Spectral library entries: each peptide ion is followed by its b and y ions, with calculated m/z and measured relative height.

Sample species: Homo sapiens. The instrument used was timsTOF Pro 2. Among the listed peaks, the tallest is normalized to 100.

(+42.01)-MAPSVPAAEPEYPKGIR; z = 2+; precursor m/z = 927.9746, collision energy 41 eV
570.372=100 <y5>
959.531=91 <y8>
1327.700=80 <y12>
528.249=75 <b5>
345.224=58 <y3>
1159.611=47 <y10>
429.180=30 <b4>
1513.801=14 <y14>

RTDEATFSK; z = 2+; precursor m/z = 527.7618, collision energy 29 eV
674.310=100 <b6>
908.411=61 <b8>
502.226=56 <b4>
821.379=55 <b7>
553.298=37 <y5>
373.183=37 <b3>
682.341=35 <y6>
898.415=31 <y8>
573.263=23 <b5>
482.261=22 <y4>
234.145=15 <y2>
381.213=15 <y3>
797.368=14 <y7>

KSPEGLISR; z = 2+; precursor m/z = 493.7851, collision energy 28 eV
771.436=100 <y7>
858.468=41 <y8>
674.383=31 <y6>
545.341=26 <y5>
216.134=21 <b2>
725.419=12 <b7>

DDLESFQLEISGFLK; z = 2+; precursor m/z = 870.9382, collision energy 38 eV
473.188=100 <b4>
344.145=99 <b3>
551.319=91 <y5>
664.403=81 <y6>
464.287=75 <y4>
707.288=70 <b6>
407.265=69 <y3>
906.529=66 <y8>
1034.588=64 <y9>
560.220=63 <b5>
1077.474=55 <b9>
835.347=54 <b7>
1268.688=51 <y11>
793.445=44 <y7>
1397.731=38 <y12>
948.431=30 <b8>
1181.656=26 <y10>

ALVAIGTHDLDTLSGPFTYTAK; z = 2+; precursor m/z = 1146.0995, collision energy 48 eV
991.557=100 <b10>
319.198=78 <y3>
626.387=55 <b7>
1084.567=52 <y10>
971.483=50 <y9>
525.340=46 <b6>
1185.615=44 <y11>
827.430=43 <y7>
355.234=41 <b4>
1413.726=36 <y13>
482.261=29 <y4>
1320.716=22 <b13>
1207.632=21 <b12>
884.451=21 <y8>
1106.584=10 <b11>
763.446=9 <b8>

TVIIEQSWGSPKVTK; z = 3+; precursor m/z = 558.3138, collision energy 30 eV
623.825=100 <y11^2+>
314.207=92 <b3>
736.909=91 <y13^2+>
680.367=75 <y12^2+>
572.377=61 <y5>
716.430=55 <y7>
248.160=35 <y2>
451.758=32 <y8^2+>
771.425=30 <b7>
1101.557=28 <b10>
347.229=27 <y3>
495.274=27 <y9^2+>
1246.643=26 <y11>
1117.600=26 <y10>
989.541=23 <y9>
902.509=23 <y8>
786.443=22 <y14^2+>
659.409=19 <y6>
427.292=18 <b4>
330.208=17 <y6^2+>
556.334=16 <b5>
559.304=16 <y10^2+>
957.504=16 <b8>
1014.525=16 <b9>
475.324=11 <y4>

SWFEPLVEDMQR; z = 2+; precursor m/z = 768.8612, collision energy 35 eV
274.119=100 <b2>
550.230=88 <b4>
987.493=88 <y8>
890.440=73 <y7>
678.288=68 <y5>
777.356=60 <y6>
1263.604=59 <y10>
859.435=39 <b7>
421.187=36 <b3>
549.245=32 <y4>
647.282=26 <b5>
988.477=26 <b8>
303.178=25 <y2>
760.366=25 <b6>
1116.535=19 <y9>
434.218=12 <y3>
1103.504=5 <b9>

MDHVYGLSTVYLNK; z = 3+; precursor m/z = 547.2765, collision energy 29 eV
537.303=100 <y4>
483.202=57 <b4>
636.372=55 <y5>
737.419=54 <y6>
703.287=43 <b6>
824.451=42 <y7>
261.156=41 <y2>
408.689=37 <b7^2+>
816.371=31 <b7>
754.891=28 <y13^2+>
269.155=24 <y4^2+>
374.240=22 <y3>
384.134=19 <b3>
747.358=17 <b13^2+>
903.403=15 <b8>
552.263=15 <b10^2+>
1004.451=12 <b9>
646.265=4 <b5>
1103.519=4 <b10>

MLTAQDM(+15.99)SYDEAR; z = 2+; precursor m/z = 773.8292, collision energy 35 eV
740.321=100 <y6>
1002.383=94 <y8>
246.156=92 <y2>
417.217=92 <b4>
660.302=86 <b6>
1201.479=83 <y10>
375.199=81 <y3>
545.275=75 <b5>
245.132=73 <b2>
653.289=66 <y5>
346.180=65 <b3>
490.226=61 <y4>
807.338=56 <b7>
887.356=41 <y7>
894.370=26 <b8>
1130.442=26 <y9>
1302.527=25 <y11>

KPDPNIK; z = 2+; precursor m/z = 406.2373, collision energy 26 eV
471.293=100 <y4>
683.372=73 <y6>
226.155=43 <b2>
552.278=39 <b5>
665.362=25 <b6>
586.320=25 <y5>
260.197=23 <y2>
374.240=15 <y3>
341.182=14 <b3>
438.235=12 <b4>